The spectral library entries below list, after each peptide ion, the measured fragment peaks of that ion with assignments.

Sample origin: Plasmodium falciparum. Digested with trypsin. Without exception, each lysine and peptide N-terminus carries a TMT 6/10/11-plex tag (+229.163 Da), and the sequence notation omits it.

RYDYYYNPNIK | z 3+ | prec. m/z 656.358
(101.071, 7), (102.055, 5), (110.071, 45), (115.087, 5), (120.081, 9), (136.075, 72) "immonium Y", (175.086, 7), (175.119, 20), (184.073, 8), (188.159, 5),
(195.076, 6), (212.103, 15) "internal NP", (230.170, 100) "whole tag", (246.155, 11), (247.196, 25), (248.180, 29), (263.152, 21), (273.211, 7), (277.150, 21), (296.692, 9),
(311.660, 21), (320.665, 18), (330.214, 8), (332.684, 57) "b3++", (342.218, 6) "y4-NH3++", (345.196, 11), (347.179, 5), (350.731, 5) "y4++", (376.275, 58) "y1", (390.726, 6),
(397.703, 7), (414.215, 9) "b4++", (416.233, 16), (439.222, 6), (481.750, 26), (489.359, 24) "y2", (495.746, 16) "b5++", (531.317, 7), (548.275, 10), (553.292, 7),
(560.278, 18), (563.281, 16), (577.277, 15) "b6++", (586.375, 6) "y3-NH3", (603.402, 20) "y3", (617.803, 6), (634.300, 28) "b7++", (640.324, 6), (647.335, 7) "b3-NH3", (659.344, 6),
(664.359, 10) "b3", (700.454, 36) "y4", (753.863, 11), (754.363, 12), (810.393, 7) "b4-NH3", (827.421, 7) "b4", (845.891, 5), (846.392, 8), (962.487, 6) "a5", (973.457, 8) "b5-NH3",
(990.488, 9) "b5", (1125.550, 6), (1155.588, 6), (1267.585, 13) "b7"
Confidence in the match: 0.90

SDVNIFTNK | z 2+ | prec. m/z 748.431
(110.071, 8), (120.081, 3) "immonium F", (136.076, 4), (157.133, 3), (158.130, 3), (175.119, 3), (175.156, 9), (188.159, 10), (230.170, 100) "whole tag", (243.079, 3),
(247.196, 2), (248.180, 7), (289.207, 6) "a1", (313.243, 2), (317.202, 11) "b1", (330.270, 3), (334.228, 2), (335.212, 4), (360.243, 4), (376.275, 25) "y1",
(414.218, 2) "b2-H2O", (432.229, 63) "b2", (473.291, 3) "y2-NH3", (490.318, 17) "y2", (503.302, 6) "a3", (531.297, 16) "b3", (548.324, 3), (573.362, 2), (574.340, 2) "y3-NH3", (591.365, 25) "y3",
(617.344, 5) "a4", (645.339, 46) "b4", (646.324, 3), (678.362, 3), (715.452, 2), (716.445, 3), (725.917, 3), (726.415, 5), (730.428, 14) "a5", (730.909, 2),
(738.433, 35) "y4", (739.424, 18) "precursor-H2O++", (739.915, 21) "precursor-NH3++", (758.422, 27) "b5", (851.517, 13) "y5", (861.502, 3), (870.442, 2), (877.500, 4) "a6", (905.491, 17) "b6", (948.533, 3) "y6-NH3",
(965.560, 15) "y6", (976.526, 2), (988.528, 3) "b7-H2O", (1006.539, 7) "b7", (1064.627, 14) "y7", (1120.589, 6) "b8", (1121.567, 8), (1138.590, 7), (1179.657, 5) "y8", (1266.688, 6),
(1320.706, 3), (1321.704, 9), (1338.725, 30), (1339.724, 45)
Confidence in the match: 0.99

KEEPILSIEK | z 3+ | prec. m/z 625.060
(110.071, 17), (120.081, 8), (136.075, 10), (156.076, 5), (173.128, 11) "internal LS-CO", (175.119, 11), (175.156, 10), (183.149, 15) "internal PI-CO", (184.073, 6), (188.159, 6),
(201.123, 5) "internal LS", (211.144, 8) "internal PI", (220.150, 6), (230.170, 67) "whole tag", (248.180, 13), (280.220, 6), (288.202, 7), (294.217, 7) "b1++", (344.741, 22), (345.197, 12),
(358.738, 35) "b2++", (376.275, 49) "y1", (408.762, 5), (409.262, 48), (422.759, 8), (423.260, 100) "b3++", (431.302, 5), (449.791, 9), (461.928, 6), (471.286, 7),
(471.786, 93) "b4++", (487.305, 5) "y2-H2O", (505.317, 56) "y2", (513.829, 7), (514.330, 89), (527.832, 9), (528.328, 94) "b5++", (570.872, 11), (584.870, 49) "b6++", (587.426, 6) "b1",
(592.864, 41), (614.386, 5), (618.402, 22) "y3", (619.054, 16) "precursor-H2O+++", (619.381, 33) "precursor-NH3+++", (628.385, 31) "b7++", (675.922, 9) "b8-H2O++", (689.383, 8), (705.433, 79) "y4", (749.448, 8) "b9++",
(817.518, 7) "a3", (818.516, 53) "y5", (840.528, 5), (845.511, 18) "b3", (850.011, 7), (858.520, 41), (859.020, 77), (931.601, 8) "y6", (1027.664, 8), (1028.655, 27) "y7",
(1055.651, 11) "b5", (1168.734, 8) "b6", (1255.761, 5) "b7", (1560.898, 7)
Confidence in the match: 0.99